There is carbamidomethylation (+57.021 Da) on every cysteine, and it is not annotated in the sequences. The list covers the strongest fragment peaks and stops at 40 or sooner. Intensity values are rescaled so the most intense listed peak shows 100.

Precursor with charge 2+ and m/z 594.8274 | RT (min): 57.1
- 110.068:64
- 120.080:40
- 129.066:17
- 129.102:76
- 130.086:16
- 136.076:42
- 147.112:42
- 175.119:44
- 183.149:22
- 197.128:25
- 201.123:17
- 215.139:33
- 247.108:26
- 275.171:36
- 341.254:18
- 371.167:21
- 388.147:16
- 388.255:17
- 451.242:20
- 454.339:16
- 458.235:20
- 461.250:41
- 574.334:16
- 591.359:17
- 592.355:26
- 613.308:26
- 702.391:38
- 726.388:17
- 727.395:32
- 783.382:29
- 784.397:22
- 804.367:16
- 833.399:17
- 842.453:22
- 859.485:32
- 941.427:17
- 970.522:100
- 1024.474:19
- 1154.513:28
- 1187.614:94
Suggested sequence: KIVIEN(+0.98)SGQLS (prob. 70%)
Observed mass: 1187.640 Da
Labelled peaks:
201.123 → y2-H2O
341.254 → b3
454.339 → b4
842.453 → b8
970.522 → b9

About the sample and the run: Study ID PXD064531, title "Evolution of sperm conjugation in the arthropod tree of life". Sample details: organism: Cuerna striata; material: spermatostyles (pooled from several males); extract: SDS-PAGE gel slice, in-gel tryptic digest; fraction: gel slice 3. The proteins underwent trypsin digestion. MS instrument: Orbitrap Fusion Lumos.